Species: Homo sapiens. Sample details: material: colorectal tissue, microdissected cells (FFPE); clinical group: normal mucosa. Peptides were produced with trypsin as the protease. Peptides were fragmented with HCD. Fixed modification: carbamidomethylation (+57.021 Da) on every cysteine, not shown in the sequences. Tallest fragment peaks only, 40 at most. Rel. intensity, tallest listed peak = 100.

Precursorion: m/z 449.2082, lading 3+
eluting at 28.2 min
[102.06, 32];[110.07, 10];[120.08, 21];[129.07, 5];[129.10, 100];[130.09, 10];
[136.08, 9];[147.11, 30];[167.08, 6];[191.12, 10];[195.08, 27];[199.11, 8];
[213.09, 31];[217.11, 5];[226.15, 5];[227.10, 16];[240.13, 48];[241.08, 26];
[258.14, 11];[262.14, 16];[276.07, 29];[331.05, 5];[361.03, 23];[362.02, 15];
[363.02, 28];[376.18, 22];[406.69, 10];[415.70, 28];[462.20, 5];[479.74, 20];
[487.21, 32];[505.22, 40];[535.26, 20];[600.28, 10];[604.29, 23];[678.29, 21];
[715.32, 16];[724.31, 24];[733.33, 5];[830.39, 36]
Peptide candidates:
* EEEKPEVENDK: 0.99
Chemical formula: C55H88N14O25 | Monoisotopic mass: 1344.6045 Da | Share of listed intensity explained: 70% | Source protein: Nuclear receptor corepressor 2 (NCOR2, Q9Y618) | Protein positions: 532-542 | Residues the ladder does not order: none
Explained peaks:
102.06  a1
129.10  y1-18
130.09  y1-17
147.11  y1
199.11  internal PE-28
226.15  internal KP
227.10  internal PE
240.13  internal EK-18
241.08  b2-18
258.14  internal EK
262.14  y2
376.18  y3
406.69  y7-18^2
415.70  y7^2
479.74  y8^2
487.21  y4-18
505.22  y4
535.26  y9-18^2
600.28  y10-17^2
604.29  y5
715.32  y6-18
724.31  b6-18
733.33  y6
830.39  y7